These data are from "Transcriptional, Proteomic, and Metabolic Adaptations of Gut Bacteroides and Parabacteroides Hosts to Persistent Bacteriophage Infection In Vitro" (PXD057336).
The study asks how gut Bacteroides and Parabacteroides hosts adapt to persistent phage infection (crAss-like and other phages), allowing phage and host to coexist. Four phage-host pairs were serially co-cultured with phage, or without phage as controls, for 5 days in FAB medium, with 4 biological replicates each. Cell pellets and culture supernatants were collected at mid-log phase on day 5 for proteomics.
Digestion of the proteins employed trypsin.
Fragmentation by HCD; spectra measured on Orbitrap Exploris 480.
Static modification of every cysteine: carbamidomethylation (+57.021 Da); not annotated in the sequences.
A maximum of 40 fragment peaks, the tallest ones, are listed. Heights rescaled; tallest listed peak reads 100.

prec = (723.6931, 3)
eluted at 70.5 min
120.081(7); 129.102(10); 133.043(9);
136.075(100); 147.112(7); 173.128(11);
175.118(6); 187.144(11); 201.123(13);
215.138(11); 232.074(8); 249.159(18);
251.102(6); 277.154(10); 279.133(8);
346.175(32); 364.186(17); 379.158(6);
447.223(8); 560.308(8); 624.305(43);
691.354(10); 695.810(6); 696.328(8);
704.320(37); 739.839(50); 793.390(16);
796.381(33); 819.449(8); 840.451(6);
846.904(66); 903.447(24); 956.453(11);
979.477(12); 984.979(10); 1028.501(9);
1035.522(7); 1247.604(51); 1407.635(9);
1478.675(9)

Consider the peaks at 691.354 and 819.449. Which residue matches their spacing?
The gap is 128.095, which matches lysine (K), residue mass 128.095.

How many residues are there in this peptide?
Peptide length = 19 residues.

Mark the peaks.
  133.043 imm. C(cam)
  136.075 imm. Y
  173.128 a(2)
  175.118 y(1)
  187.144 LT-CO internal
  201.123 b(2)
  215.138 LT internal
  232.074 AC internal
  249.159 YL-CO internal
  251.102 SY internal
  277.154 YL internal
  364.186 b(3)
  560.308 b(5)-H2O
  624.305 y(11)²⁺
  691.354 y(6)
  695.810 y(12)-NH3²⁺
  704.320 y(12)²⁺
  739.839 y(13)²⁺
  796.381 y(14)²⁺
  819.449 y(7)
  846.904 y(15)²⁺
  903.447 y(16)²⁺
  984.979 y(17)²⁺
  1028.501 y(18)²⁺
  1035.522 y(9)
  1247.604 y(11)
  1407.635 y(12)
  1478.675 y(13)

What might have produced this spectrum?
LSYLTIACPDTDKACTIAR (very high)

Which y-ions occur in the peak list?
y1, y6, y7, y9, y11, y12, y13, y14, y15, y16, y17 and y18.